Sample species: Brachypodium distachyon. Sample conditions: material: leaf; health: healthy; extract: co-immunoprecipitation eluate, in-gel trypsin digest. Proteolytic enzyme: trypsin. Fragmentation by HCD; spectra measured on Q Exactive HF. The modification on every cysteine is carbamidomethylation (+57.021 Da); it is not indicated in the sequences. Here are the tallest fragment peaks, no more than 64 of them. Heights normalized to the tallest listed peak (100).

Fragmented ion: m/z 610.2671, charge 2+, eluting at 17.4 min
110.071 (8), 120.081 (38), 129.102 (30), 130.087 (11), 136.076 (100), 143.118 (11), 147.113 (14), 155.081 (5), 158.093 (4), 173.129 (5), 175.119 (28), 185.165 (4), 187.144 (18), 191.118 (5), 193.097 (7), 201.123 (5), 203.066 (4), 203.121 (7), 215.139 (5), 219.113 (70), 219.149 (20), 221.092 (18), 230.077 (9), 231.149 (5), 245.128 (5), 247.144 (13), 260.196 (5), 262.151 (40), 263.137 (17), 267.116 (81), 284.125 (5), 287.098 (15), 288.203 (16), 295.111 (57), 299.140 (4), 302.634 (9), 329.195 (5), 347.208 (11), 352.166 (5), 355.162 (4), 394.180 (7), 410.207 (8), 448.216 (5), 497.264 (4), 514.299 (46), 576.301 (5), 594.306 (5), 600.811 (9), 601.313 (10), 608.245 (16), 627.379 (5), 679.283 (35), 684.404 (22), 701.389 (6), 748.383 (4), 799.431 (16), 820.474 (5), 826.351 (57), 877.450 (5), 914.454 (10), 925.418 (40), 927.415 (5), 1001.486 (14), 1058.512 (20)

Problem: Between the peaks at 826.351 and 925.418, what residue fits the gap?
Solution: The gap equals 99.067 and corresponds to valine (V), which has a residue mass of 99.068.

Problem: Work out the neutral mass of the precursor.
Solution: Computed: 1218.520 Da. Method: (m/z − 1.00728) × 2.

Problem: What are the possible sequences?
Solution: YMVFACADSR, firm

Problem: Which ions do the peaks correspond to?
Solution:
120.081  F immonium
136.076  Y immonium
158.093  y1-NH3
175.119  y1
191.118  internal-FA-CO
203.066  internal-DS
219.113  internal-FA
219.149  internal-VF-CO
245.128  y2-NH3
247.144  internal-VF
262.151  y2
267.116  a2
295.111  b2
394.180  b3
448.216  y4
608.245  y5
679.283  y6
826.351  y7
925.418  y8

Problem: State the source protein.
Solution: Carbonic anhydrase (LOC100834303, A0A0Q3GCH7), residues 112 to 121.

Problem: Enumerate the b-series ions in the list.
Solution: b2 and b3.

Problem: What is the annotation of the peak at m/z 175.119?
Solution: The signal at m/z 175.119 is annotated y1: the last residue (R), charge 1+.

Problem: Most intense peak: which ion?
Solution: The peak at m/z 136.076 is Y immonium: the immonium ion of tyrosine.